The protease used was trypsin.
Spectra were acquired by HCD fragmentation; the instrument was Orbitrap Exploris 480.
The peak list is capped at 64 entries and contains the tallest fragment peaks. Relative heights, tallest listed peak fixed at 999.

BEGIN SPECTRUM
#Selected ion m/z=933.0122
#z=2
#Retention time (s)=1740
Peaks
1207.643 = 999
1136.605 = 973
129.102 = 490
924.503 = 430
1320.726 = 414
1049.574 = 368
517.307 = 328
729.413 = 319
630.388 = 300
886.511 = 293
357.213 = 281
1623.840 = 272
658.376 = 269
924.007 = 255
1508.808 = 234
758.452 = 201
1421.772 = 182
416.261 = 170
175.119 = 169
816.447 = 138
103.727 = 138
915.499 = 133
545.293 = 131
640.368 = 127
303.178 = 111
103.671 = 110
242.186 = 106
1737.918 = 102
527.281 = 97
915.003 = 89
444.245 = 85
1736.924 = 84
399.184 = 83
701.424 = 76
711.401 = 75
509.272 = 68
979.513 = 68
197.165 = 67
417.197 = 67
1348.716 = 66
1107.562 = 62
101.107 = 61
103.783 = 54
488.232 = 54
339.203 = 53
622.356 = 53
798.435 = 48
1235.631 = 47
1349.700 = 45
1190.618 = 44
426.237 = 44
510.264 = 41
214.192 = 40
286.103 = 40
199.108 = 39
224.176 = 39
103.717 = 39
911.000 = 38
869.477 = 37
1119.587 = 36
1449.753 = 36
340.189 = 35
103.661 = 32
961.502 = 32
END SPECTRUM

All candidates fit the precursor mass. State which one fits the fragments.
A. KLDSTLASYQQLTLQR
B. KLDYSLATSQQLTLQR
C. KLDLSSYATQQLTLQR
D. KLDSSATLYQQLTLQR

A. Matching the b and y ions to the spectrum gives 27 for A, 17 for B, 17 for C and 22 for D.

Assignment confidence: 0.99
Peak identities: 175.119: y1, 303.178: y2, 416.261: y3, 517.307: y4, 630.388: y5, 758.452: y6, 886.511: y7, 1049.574: y8, 1136.605: y9, 1207.643: y10, 1320.726: y11, 1421.772: y12, 1508.808: y13, 1623.840: y14, 1736.924: y15, 242.186: b2, 357.213: b3, 444.245: b4, 545.293: b5, 658.376: b6, 729.413: b7, 816.447: b8, 979.513: b9, 1107.562: b10, 1235.631: b11, 1348.716: b12, 1449.753: b13, 869.477: y7-NH3, 1119.587: y9-NH3, 1190.618: y10-NH3, 224.176: b2-H2O, 339.203: b3-H2O, 340.189: b3-NH3, 426.237: b4-H2O, 527.281: b5-H2O, 640.368: b6-H2O, 798.435: b8-H2O, 961.502: b9-H2O, 101.107: a1, 214.192: a2, 701.424: a7, 924.007: p-H2O 2+, 924.503: p-NH3 2+, 417.197: int. LDST, 1737.918: y15 isotope